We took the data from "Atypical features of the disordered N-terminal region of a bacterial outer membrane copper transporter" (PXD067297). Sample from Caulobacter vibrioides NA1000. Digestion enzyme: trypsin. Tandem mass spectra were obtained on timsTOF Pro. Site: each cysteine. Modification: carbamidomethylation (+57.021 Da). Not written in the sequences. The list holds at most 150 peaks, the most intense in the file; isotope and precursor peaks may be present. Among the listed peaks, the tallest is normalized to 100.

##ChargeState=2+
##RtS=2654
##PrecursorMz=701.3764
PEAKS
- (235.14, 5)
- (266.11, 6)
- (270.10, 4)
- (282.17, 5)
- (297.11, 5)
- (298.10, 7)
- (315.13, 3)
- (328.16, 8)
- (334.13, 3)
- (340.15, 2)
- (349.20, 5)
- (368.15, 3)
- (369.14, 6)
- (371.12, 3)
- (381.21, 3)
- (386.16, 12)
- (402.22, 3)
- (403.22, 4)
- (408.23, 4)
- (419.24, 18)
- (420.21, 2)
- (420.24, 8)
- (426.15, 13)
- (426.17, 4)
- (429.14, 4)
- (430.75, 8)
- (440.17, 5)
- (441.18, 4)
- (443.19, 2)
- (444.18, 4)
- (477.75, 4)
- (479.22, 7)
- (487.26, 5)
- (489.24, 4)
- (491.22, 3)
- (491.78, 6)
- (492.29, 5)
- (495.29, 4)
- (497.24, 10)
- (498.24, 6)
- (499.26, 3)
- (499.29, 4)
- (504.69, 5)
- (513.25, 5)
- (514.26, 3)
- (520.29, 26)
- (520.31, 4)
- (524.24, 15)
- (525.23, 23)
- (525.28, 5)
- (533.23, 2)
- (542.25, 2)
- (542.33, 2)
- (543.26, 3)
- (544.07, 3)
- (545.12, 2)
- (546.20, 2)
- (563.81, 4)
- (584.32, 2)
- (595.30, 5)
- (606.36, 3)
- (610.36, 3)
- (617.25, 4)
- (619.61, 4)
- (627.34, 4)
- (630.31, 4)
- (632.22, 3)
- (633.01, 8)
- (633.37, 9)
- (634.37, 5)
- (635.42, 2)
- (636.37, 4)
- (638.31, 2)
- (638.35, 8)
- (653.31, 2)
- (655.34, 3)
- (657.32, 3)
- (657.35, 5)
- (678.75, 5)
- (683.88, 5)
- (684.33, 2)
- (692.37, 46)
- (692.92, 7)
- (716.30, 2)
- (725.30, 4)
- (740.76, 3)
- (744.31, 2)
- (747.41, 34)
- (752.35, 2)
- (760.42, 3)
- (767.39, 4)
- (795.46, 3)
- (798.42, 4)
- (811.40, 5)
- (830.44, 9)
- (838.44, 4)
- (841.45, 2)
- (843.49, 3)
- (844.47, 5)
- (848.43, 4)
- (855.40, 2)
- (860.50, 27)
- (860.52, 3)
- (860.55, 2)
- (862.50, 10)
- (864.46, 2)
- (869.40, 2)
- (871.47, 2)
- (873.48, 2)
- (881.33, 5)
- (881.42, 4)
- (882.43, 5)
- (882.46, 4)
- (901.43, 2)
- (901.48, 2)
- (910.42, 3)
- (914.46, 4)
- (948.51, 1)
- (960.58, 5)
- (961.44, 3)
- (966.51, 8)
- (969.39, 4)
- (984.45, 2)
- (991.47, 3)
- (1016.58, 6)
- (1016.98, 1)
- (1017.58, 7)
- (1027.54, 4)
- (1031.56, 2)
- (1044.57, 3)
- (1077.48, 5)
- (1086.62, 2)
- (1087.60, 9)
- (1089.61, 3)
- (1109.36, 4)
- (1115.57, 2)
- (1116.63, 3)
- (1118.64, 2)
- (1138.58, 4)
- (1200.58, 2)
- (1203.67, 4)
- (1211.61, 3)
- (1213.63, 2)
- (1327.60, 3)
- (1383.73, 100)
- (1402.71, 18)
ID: QADAGVINLTPFR, 99%
Calculated mass: 1400.7412 Da
Error: -2.1 ppm
Explained intensity: 35%
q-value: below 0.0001
From protein: Nucleoside 2-deoxyribosyltransferase (CCNA_02201, A0A0H3CBF8)
Organism: Caulobacter vibrioides
Precursor neutral mass: 1400.738 Da
Residues whose order the peaks leave open: Q1-D3, P11-R13
Assignments: 297.11 b3-H2O; 298.10 b3-NH3; 315.13 b3; 368.15 b4-H2O; 369.14 b4-NH3; 386.16 b4; 402.22 y3-NH3; 419.24 y3; 420.24 y3 13C; 426.17 b5-NH3; 430.75 y7^2; 443.19 b5; 514.26 a6; 520.29 y4; 524.24 b6-H2O; 525.23 b6-NH3; 542.25 b6; 627.34 a7; 633.37 y5; 634.37 y5 13C; 638.31 b7-NH3; 655.34 b7; 692.37 precursor-H2O^2; 747.41 y6; 752.35 b8-NH3; 860.50 y7; 864.46 b9-H2O; 882.46 b9; 1016.58 y9; 1017.58 y9 13C; 1087.60 y10